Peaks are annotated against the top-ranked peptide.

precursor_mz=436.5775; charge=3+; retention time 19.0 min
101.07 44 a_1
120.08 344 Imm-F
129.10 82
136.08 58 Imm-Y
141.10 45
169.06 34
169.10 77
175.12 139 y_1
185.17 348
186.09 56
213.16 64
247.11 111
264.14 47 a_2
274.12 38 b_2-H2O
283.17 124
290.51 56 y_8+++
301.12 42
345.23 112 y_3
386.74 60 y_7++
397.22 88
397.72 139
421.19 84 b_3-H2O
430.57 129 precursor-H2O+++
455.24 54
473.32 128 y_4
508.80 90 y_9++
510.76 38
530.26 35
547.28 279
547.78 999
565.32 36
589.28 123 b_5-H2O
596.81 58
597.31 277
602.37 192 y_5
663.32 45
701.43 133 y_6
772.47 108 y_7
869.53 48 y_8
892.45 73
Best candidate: QYFPAVEKGIR (confidence 99%)
Modifications: none | Monoisotopic mass: 1306.7034 Da | Precursor error: +5.6 ppm | Matched intensity: 38% | Cleavages seen: 8 of 10 | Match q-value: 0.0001 | From protein: Elongation factor G (DEACI_2069, A0A8S0VWZ4) | Observed mass: 1306.711 Da | Stretches of unproven order: Q1-Y2, G9-I10

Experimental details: The sample was prepared from Acididesulfobacillus acetoxydans. Conditions of this sample: strain: DSM 29876; material: cells; medium: anoxic basal medium with glycerol and yeast extract; time: mid-exponential phase; treatment: sulfate as electron acceptor (20 mM sulfate). Proteolysis: trypsin. Instrument: Orbitrap Exploris 480, HCD.